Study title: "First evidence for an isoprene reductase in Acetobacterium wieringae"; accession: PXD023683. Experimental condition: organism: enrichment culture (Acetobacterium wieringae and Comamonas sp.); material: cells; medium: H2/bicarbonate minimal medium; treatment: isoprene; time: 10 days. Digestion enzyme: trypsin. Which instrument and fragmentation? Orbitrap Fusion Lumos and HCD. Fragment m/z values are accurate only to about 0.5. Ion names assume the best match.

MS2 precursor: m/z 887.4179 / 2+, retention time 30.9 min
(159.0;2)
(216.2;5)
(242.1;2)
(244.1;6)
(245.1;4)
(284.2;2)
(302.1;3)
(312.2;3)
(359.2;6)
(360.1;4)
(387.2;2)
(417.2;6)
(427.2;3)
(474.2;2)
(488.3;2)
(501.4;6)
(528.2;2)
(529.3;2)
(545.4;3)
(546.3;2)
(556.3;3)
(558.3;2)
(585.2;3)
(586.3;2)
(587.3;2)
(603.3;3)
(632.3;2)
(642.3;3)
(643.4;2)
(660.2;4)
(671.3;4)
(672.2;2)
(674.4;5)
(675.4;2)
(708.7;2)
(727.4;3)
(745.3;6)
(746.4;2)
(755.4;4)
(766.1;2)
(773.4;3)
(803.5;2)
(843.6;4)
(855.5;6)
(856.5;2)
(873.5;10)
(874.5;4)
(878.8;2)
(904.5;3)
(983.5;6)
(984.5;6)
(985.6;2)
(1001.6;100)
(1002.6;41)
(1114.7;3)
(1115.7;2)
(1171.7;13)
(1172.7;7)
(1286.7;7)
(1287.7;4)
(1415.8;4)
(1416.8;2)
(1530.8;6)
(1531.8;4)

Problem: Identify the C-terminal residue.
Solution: K, lysine.

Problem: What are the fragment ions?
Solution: y4 = 545.4; y5 = 674.4; y6 = 803.5; y7 = 904.5; y8 = 1001.6; y8^2 = 501.4; y9 = 1114.7; y10 = 1171.7; y11 = 1286.7; y12 = 1415.8; y13 = 1530.8; y13^2 = 766.1; b2 = 244.1; b3 = 359.2; b4 = 488.3; b5 = 603.3; b6 = 660.2; b7 = 773.4; y8-18 = 983.5; y8-17 = 984.5; b5-18 = 585.2; b6-18 = 642.3; b7-18 = 755.4; a2 = 216.2; a7 = 745.3; y5+i = 675.4; y8-17+i = 985.6; y8+i = 1002.6; y9+i = 1115.7; y10+i = 1172.7; y11+i = 1287.7; y12+i = 1416.8; y13+i = 1531.8

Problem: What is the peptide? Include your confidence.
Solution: GWDEDGIPTEERLEK
Est. probability: 0.99
Competing matches: none in contention

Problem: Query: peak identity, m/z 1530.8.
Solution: m/z 1530.8: y13, the last 13 residues (DEDGIPTEERLEK), charge 1+.